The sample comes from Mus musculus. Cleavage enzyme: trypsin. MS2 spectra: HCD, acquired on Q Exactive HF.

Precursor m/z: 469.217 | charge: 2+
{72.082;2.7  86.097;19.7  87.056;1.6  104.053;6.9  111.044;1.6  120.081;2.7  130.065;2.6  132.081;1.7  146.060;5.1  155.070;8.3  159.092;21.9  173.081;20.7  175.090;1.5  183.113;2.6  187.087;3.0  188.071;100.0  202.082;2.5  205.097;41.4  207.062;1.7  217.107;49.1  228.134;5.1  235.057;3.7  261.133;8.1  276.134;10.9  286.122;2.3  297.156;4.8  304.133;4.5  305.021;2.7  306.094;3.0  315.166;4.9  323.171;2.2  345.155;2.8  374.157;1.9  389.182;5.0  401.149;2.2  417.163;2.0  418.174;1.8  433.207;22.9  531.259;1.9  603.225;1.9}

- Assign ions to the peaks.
  y1 at 205.097, y2 at 276.134, b2 at 228.134, b3 at 315.166, b5 at 531.259, y1-H2O at 187.087, b3-H2O at 297.156, int(SLC-H2O) at 286.122, int(SLC) at 304.133, int(CMA) at 306.094, int(NSLC) at 418.174, imm L/I at 86.097, imm N at 87.056, imm M at 104.053, imm W at 159.092

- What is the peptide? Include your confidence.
  LNSLCMAW
Probability correct: 98%

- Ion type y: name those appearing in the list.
  y1 and y2.